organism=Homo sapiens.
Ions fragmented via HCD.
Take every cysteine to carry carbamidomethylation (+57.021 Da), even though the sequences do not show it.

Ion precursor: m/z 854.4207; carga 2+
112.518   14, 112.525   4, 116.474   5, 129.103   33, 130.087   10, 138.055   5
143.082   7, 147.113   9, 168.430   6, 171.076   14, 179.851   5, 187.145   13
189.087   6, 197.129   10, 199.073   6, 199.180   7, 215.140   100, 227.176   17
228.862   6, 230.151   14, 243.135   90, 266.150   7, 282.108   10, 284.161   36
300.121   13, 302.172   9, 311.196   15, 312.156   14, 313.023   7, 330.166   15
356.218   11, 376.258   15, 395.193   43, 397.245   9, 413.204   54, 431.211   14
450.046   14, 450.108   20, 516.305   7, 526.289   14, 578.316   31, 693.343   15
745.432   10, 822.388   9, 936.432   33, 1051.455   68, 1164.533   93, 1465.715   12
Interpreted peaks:
147.113: y1
376.258: y3
578.316: y5
693.343: y6
822.388: y7
936.432: y8
1051.455: y9
1164.533: y10
1465.715: y13
243.135: b2
330.166: b3
431.211: b4
129.103: y1-H2O
130.087: y1-NH3
312.156: b3-H2O
413.204: b4-H2O
526.289: b5-H2O
215.140: a2
302.172: a3
171.076: internal ST-H2O
189.087: internal ST
199.180: internal IL-CO
227.176: internal IL
230.151: internal TK
Interpretation: LESTILDNEDSDTKK, secure, 99%
Modified residues: none | Molecular formula: C70H118N18O31 | Mass error: +3.4 ppm | Share of listed intensity explained: 71% | Backbone bonds with an ion: 11 of 14 | Measured neutral mass: 1706.827 Da | Stretches of unproven order: L1-E2, S11-D12, T13-K14